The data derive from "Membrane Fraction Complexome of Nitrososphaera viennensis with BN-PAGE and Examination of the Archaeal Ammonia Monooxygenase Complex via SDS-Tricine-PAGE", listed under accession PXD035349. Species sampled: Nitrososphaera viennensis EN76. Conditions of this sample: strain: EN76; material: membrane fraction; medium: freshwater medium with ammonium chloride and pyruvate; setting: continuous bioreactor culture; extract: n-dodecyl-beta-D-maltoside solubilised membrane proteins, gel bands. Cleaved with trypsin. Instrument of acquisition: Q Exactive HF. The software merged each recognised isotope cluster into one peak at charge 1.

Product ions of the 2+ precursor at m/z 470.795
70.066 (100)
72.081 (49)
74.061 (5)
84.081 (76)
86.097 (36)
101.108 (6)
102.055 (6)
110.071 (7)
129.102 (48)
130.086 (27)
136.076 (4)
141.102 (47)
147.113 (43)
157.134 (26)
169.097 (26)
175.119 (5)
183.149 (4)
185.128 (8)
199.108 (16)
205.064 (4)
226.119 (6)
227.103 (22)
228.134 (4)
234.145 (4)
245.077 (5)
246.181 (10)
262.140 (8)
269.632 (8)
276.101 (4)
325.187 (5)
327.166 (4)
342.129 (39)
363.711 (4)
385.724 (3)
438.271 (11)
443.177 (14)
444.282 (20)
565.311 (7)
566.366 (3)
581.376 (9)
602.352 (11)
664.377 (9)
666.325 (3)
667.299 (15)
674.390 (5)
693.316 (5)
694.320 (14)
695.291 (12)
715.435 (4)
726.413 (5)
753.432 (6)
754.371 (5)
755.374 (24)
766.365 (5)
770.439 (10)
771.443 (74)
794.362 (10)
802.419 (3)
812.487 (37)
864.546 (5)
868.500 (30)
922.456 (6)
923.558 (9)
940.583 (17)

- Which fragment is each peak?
  147.113: y1 +K
262.140: y2 +D
602.352: y5 +NLI
715.435: y6 +I
812.487: y7 +P
566.366: b5
129.102: y1-H2O
130.086: y1-NH3
101.108: a1
940.583: precursor
325.187: internal PIN
438.271: internal PINL
70.066: imm(P)
84.081: imm(K-NH3)
86.097: imm(L/I)

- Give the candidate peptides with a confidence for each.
  KPINLIDK
Confidence: 99%
Alternatives: none found

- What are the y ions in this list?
  y1, y2, y5, y6 and y7.